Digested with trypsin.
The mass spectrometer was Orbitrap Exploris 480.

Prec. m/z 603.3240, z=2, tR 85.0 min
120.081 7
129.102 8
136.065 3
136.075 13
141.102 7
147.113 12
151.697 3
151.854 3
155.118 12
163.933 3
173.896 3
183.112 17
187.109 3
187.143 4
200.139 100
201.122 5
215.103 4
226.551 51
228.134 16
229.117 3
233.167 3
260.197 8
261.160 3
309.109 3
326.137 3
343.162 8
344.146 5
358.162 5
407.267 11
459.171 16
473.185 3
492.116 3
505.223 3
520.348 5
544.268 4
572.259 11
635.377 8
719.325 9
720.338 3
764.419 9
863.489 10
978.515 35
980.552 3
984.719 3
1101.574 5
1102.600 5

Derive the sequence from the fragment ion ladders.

The neutral mass of the precursor (m/z 603.3240, 2+) is 1204.633 Da.

Reading the y ions from the C-terminus, with water plus a proton (19.018) as the start:
y1 147.113: +128.095 = K
y2 260.197: +113.084 = L/I
y3 407.267: +147.070 = F
y4 520.348: +113.081 = L/I
y5 635.377: +115.029 = D
y6 764.419: +129.042 = E
y7 863.489: +99.070 = V
y8 978.515: +115.026 = D
What is left from the last y ion to MH+: 227.13 = a gap (could be A + R, or L/I + N, or Q + V, in either order)

The b series is read from the N-terminus and starts from a proton (1.007):
b2 228.134: +227.127 = a gap (could be A + R, or L/I + N, or Q + V, in either order)
b3 343.162: +115.028 = D

So far the sequence reads <gap 227.127>DVEDLFLK, with masses in place of the unread parts. L is written for L/I.

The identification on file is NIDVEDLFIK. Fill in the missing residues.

Gap 227.127 -> NI (227.127)
Whole peptide: calculated 1204.634 Da, measured 1204.633.

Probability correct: 99%
Fragment annotation: imm(F) (120.081) | y1-H2O (129.102) | y1 (147.113) | int. DV-CO (187.109) | a2 (200.139) | int. ID-CO (201.122) | int. DV (215.103) | b2 (228.134) | int. ID (229.117) | int. LF-CO (233.167) | y2 (260.197) | int. LF (261.160) | b3-NH3 (326.137) | b3 (343.162) | int. DVE (344.146) | int. EDL (358.162) | y3 (407.267) | int. DVED (459.171) | y4 (520.348) | y5 (635.377) | y6 (764.419) | y7 (863.489) | y8 (978.515)